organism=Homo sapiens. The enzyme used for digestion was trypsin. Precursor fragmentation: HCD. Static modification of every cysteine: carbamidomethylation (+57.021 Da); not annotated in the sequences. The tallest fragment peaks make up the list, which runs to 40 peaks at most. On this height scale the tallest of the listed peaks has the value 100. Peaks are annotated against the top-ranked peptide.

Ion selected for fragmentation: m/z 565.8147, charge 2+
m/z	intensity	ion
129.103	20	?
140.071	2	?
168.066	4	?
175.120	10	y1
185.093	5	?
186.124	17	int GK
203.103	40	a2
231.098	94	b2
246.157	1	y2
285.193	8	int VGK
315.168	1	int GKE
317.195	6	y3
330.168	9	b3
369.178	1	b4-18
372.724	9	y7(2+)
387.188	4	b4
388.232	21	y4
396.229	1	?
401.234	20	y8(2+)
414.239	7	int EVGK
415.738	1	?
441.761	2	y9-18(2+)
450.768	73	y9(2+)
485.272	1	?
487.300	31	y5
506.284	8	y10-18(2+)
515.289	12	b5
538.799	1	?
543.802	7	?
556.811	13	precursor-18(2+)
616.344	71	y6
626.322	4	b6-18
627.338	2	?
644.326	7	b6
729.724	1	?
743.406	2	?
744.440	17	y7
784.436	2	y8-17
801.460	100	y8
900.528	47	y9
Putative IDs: {"TEVGKEVAAAR": "99%"}
Modified residues: none | Mass error: +5.0 ppm | Bond coverage: 9 of 10 | Protein match: DCC-interacting protein 13-beta (APPL2, Q8NEU8) | Neutral mass: 1129.615 Da | Order taken from the database: T1-E2